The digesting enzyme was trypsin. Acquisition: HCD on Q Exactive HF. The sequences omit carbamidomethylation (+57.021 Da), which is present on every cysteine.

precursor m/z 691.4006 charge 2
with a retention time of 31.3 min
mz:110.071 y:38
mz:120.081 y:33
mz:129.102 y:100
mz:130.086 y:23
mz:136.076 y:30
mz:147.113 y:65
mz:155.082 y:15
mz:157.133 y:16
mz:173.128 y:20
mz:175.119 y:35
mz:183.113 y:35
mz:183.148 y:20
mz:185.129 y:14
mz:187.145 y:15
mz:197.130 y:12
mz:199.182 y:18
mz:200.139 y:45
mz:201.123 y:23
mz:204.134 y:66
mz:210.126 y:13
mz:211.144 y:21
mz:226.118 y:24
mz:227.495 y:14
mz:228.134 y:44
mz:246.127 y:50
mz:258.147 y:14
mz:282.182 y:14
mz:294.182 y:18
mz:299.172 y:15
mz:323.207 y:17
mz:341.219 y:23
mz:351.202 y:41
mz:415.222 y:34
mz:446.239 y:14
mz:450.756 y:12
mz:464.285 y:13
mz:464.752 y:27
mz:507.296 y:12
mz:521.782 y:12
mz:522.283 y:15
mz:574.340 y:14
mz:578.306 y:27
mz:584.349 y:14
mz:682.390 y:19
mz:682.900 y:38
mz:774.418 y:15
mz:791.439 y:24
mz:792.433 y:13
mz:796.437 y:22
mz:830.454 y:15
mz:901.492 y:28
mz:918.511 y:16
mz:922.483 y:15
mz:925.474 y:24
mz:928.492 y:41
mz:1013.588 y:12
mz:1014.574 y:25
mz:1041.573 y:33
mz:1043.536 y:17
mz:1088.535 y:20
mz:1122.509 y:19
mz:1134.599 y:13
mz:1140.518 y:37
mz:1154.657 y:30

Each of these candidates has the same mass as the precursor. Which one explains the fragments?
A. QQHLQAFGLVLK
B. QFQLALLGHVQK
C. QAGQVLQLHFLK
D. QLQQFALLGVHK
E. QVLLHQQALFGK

The answer is E, QVLLHQQALFGK.

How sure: 0.99
Marked peaks: 147.113: y1, 204.134: y2, 351.202: y3, 464.285: y4, 791.439: y7, 928.492: y8, 464.752: y8^2+, 1041.573: y9, 1154.657: y10, 228.134: b2, 341.219: b3, 918.511: b8, 129.102: y1-18, 130.086: y1-17, 774.418: y7-17, 210.126: b2-18, 323.207: b3-18, 574.340: b5-17, 830.454: b7-17, 901.492: b8-17, 450.756: b8-18^2+, 1013.588: b9-18, 1014.574: b9-17, 507.296: b9-18^2+, 200.139: a2, 682.390: prec-18^2+, 157.133: internal AL-28, 185.129: internal AL, 110.071: imm H, 120.081: imm F